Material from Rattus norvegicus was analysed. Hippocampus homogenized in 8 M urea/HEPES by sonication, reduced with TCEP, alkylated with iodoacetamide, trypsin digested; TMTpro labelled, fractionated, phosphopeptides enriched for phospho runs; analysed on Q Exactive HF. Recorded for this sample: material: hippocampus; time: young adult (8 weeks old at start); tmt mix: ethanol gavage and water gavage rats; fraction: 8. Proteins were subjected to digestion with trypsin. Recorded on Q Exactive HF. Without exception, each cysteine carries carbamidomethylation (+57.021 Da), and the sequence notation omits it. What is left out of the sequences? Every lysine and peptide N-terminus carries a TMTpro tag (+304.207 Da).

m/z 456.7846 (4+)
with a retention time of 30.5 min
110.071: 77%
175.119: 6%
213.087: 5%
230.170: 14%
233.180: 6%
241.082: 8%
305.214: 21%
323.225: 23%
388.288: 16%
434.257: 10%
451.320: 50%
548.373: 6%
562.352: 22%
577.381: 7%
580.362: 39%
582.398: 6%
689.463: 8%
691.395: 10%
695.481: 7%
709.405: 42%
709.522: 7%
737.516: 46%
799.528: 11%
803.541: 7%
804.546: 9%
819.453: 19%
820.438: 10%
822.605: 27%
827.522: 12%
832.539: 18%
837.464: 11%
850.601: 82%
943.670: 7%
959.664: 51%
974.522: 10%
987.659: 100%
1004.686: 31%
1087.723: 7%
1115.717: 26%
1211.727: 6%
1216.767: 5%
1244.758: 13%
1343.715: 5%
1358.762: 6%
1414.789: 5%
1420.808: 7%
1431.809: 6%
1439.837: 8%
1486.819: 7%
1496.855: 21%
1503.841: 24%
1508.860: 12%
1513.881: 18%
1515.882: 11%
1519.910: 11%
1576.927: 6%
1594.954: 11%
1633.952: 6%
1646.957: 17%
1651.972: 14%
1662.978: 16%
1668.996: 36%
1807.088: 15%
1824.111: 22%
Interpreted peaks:
| m/z | ion |
|---|---|
| 110.07 | H immonium |
| 305.21 | intact tag |
| 451.32 | y(1) |
| 562.35 | y(2)-H2O |
| 580.36 | y(2) |
| 691.40 | y(3)-H2O |
| 709.41 | y(3) |
| 709.52 | a(1) |
| 737.52 | b(1) |
| 819.45 | y(4)-H2O |
| 820.44 | y(4)-NH3 |
| 822.61 | a(2) |
| 837.46 | y(4) |
| 850.60 | b(2) |
| 959.66 | a(3) |
| 974.52 | y(5) |
| 987.66 | b(3) |
| 1087.72 | a(4) |
| 1115.72 | b(4) |
| 1216.77 | a(5) |
| 1244.76 | b(5) |
| 1824.11 | p |
Top hit: KLHQEEK
Certainty: 99%
Not ruled out: none found
PTMs: only the fixed ones
Molecular formula: C63[13C]21H141N15[15N]6O22
Calculated monoisotopic mass: 1823.1087 Da
Precursor error: +0.3 ppm
Backbone bonds with an ion: 6 of 6
Protein: Septin (Septin6, A0A8I6AA08)
Position in protein: 373-379
Protein's organism: Rattus norvegicus
Precursor neutral mass: 1823.109 Da
Order not fixed by the main ion series: none